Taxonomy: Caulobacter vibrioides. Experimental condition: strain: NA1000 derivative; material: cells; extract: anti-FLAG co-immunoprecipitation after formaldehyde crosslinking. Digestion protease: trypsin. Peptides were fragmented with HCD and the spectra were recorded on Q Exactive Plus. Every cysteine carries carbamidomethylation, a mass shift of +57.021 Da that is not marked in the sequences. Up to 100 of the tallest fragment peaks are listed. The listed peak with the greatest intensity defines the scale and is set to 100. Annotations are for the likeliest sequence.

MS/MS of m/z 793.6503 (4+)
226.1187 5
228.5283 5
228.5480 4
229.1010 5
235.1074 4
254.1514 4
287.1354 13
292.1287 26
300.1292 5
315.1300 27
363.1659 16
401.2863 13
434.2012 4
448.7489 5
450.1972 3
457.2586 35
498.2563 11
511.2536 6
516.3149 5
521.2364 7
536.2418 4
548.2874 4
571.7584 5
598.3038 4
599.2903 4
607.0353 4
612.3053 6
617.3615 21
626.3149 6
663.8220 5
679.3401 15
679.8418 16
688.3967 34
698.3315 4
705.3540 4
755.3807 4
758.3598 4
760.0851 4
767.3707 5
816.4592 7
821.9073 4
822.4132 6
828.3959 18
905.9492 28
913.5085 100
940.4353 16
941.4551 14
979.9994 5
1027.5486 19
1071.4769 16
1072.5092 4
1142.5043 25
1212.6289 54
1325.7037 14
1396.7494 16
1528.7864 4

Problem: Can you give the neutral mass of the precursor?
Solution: 3170.572 Da, where the mass equals 4 times (m/z − 1.00728).

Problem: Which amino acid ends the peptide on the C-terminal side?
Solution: The residue is arginine (R).

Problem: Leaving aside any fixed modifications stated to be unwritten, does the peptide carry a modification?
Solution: Modifications to report: none.

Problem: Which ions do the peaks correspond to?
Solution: y8 (913.5085), y11 (1212.6289), y8^2 (457.2586), y6 (688.3967), b4 (315.1300), int YQ (292.1287), b13 (1142.5043), y5 (617.3615), y9 (1027.5486), b12 (1071.4769), y13 (1396.7494), int AYQ (363.1659), b11 (940.4353), y12 (1325.7037), y3 (401.2863), a4 (287.1354), int PVTAE (498.2563), y7 (816.4592), b6 (511.2536), int PQATDL (626.3149), b7 (612.3053), y8-NH3^2 (448.7489), y4 (516.3149), int GQN (300.1292), int PQ (226.1187), int AY (235.1074), int AYQA (434.2012), y11-NH3^2 (598.3038), int SAYQ (450.1972)

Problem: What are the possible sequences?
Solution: {"GGAEPVTAEGAMALASAYQAIGQNPQATDLIR": "99%"}

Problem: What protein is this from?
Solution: Soluble lytic murein transglycosylase SdpA (sdpA, A0A0H3C7P1), residues 146 to 177.

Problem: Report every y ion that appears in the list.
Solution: y3, y4, y5, y6, y7, y8, y9, y11, y12 and y13.